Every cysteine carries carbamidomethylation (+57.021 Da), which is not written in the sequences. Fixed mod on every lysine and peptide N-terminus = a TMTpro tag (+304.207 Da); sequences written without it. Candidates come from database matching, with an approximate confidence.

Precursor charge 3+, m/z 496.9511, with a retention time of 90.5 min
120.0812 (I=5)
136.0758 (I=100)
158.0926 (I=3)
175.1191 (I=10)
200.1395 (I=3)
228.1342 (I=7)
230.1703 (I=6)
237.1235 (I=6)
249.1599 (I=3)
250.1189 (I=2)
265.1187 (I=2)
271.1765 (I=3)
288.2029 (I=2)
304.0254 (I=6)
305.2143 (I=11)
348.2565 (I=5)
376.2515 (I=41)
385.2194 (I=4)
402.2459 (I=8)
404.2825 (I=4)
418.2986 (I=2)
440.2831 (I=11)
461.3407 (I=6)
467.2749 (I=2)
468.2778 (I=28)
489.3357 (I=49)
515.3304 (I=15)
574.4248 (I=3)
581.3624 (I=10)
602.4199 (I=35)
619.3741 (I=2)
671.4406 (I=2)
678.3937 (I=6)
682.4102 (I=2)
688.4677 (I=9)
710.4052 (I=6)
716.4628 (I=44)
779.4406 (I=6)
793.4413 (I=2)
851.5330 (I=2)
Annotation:
  175.1191 y1
  288.2029 y2
  402.2459 y3
  515.3304 y4
  678.3937 y5
  779.4406 y6
  468.2778 b1
  581.3624 b2
  710.4052 b3
  158.0926 y1-NH3
  271.1765 y2-NH3
  385.2194 y3-NH3
  793.4413 b4-H2O
  440.2831 a1
  682.4102 a3
  200.1395 internal-LN-CO
  228.1342 internal-LN
  237.1235 internal-TY-CO
  265.1187 internal-TY
  136.0758 immonium Y
  305.2143 whole tag
ID: YLETYLNLR
Confidence: very strong, 99%
Chemical formula: C63[13C]7H110N14[15N]2O19
Theoretical neutral mass: 1487.8309 Da
Error: +0.4 ppm
Bond coverage: 8 of 8
Protein's organism: Rattus norvegicus
Precursor neutral mass: 1487.831 Da

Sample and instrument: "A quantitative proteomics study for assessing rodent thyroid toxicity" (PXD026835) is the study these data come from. Taxonomy: Rattus norvegicus. Cleavage enzyme: trypsin. Instrument: Q Exactive HF; fragmentation: HCD.